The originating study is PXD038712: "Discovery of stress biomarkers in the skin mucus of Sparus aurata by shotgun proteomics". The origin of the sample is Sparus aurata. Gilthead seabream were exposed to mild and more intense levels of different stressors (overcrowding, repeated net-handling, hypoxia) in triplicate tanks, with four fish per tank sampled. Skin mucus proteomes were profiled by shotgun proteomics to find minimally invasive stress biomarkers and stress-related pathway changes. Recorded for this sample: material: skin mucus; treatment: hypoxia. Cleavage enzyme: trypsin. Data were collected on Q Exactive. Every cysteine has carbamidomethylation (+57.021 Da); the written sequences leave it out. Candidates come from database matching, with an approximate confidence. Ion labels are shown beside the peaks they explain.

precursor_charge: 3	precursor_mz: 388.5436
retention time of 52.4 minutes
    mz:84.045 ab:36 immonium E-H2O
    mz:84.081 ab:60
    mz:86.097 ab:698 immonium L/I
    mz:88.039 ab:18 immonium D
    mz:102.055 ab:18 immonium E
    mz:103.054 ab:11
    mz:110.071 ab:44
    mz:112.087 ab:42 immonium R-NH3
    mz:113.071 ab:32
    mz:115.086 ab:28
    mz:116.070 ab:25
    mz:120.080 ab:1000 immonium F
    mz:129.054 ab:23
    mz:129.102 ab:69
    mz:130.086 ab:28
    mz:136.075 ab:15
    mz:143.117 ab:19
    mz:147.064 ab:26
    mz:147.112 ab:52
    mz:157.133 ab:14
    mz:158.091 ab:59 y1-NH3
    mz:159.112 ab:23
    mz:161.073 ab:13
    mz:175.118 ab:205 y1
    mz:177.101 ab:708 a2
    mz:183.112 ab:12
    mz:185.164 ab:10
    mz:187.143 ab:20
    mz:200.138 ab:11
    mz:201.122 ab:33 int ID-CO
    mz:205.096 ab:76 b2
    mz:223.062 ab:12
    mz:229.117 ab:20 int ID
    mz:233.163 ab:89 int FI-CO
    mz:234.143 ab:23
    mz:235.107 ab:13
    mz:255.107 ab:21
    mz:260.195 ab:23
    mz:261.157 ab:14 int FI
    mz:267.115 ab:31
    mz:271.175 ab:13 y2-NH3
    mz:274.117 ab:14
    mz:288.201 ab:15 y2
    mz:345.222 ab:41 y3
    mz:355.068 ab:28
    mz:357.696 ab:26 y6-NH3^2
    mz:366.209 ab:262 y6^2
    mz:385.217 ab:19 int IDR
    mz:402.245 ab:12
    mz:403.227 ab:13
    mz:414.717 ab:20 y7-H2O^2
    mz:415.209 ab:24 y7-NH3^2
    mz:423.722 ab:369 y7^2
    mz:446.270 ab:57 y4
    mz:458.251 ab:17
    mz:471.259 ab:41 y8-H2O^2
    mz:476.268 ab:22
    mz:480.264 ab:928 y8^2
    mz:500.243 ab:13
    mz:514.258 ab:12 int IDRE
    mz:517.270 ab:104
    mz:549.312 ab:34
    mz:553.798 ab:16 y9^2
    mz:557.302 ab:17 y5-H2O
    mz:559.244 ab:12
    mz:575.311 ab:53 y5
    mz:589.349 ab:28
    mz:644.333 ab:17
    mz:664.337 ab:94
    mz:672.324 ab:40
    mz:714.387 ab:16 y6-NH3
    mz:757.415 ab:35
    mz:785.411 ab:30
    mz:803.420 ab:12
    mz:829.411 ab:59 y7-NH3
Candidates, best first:
1. GFIDRETGLR	99%
Modifications: none | Calculated mass: 1162.6095 Da | Precursor mass error: -0.4 ppm | Share of listed intensity explained: 81% | Source protein: Desmoplakin b (LOC115591463, A0A671W225) | Position in protein: 2333-2342